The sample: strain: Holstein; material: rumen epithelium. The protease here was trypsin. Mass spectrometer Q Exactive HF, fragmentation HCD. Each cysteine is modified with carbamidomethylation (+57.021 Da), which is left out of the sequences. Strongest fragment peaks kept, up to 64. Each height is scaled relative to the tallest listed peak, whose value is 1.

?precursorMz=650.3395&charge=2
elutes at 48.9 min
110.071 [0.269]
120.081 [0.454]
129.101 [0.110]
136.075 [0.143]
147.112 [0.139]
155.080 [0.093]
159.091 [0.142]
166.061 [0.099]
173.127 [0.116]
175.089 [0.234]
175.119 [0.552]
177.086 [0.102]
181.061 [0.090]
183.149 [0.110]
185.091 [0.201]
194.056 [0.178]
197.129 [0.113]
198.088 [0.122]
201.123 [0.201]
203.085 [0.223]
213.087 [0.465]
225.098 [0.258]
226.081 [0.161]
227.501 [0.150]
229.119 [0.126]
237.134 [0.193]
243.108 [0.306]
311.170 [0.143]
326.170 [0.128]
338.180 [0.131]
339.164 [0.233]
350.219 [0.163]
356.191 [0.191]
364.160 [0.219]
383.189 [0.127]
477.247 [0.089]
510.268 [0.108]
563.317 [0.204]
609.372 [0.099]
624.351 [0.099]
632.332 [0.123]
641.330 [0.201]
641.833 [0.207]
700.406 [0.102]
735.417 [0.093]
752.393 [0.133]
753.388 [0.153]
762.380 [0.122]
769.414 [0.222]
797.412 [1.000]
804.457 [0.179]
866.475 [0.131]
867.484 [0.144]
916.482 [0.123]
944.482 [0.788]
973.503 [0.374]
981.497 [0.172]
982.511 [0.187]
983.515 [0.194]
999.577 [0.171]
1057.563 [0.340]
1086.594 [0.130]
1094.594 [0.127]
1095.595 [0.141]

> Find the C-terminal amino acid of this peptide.
Arginine (R)

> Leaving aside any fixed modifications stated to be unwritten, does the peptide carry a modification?
No, nothing to report.

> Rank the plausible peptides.
#1 QNLFFSSLTSR - almost certain, 99%

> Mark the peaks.
immonium F (120.081), int SL-28 (173.127), y1 (175.119), int SL (201.123), b2-18 (225.098), b2-17 (226.081), b2 (243.108), b3-18 (338.180), b3-17 (339.164), b3 (356.191), y5 (563.317), y6-18 (632.332), p-18(2+) (641.330), p-18(2+) M+1 (641.833), y7 (797.412), y8 (944.482), y9 (1057.563)